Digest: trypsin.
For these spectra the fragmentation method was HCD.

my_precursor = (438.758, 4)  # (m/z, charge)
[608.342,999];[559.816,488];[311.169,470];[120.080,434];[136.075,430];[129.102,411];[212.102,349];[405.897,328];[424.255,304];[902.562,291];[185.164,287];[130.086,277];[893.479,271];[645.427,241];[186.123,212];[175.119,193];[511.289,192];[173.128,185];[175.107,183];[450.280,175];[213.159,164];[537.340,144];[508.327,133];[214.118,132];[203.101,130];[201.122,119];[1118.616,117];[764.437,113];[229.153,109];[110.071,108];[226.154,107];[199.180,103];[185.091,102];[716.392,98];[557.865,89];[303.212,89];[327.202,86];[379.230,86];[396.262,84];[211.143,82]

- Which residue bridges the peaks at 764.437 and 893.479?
  The gap amounts to 129.042; the matching residue is glutamate (E) at residue mass 129.043.

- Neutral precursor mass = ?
  (m/z − 1.00728) × 4 = 1751.003 Da.

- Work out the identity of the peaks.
  - 175.119: y1
- 303.212: y2
- 450.280: y3
- 764.437: y6
- 893.479: y7
- 511.289: y8 2+
- 1118.616: y9
- 559.816: y9 2+
- 608.342: y10 2+
- 405.897: y10 3+
- 212.102: b2
- 311.169: b3
- 424.255: b4
- 537.340: b5
- 716.392: b13-H2O 2+
- 185.164: internal-VL-CO
- 186.123: internal-NV-CO
- 211.143: internal-LP
- 213.159: internal-VL
- 214.118: internal-NV
- 226.154: internal-PK
- 327.202: internal-NVL
- 120.080: immonium F

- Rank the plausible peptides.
  PNVLLPPKESNLFKR
Probability correct: 0.99
Close rivals: none found

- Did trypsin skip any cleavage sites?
  2 left uncut: after K8 and K14.

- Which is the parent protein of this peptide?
  N-alpha-acetyltransferase 16, NatA auxiliary subunit (NAA16, Q6N069), residues 2 to 16.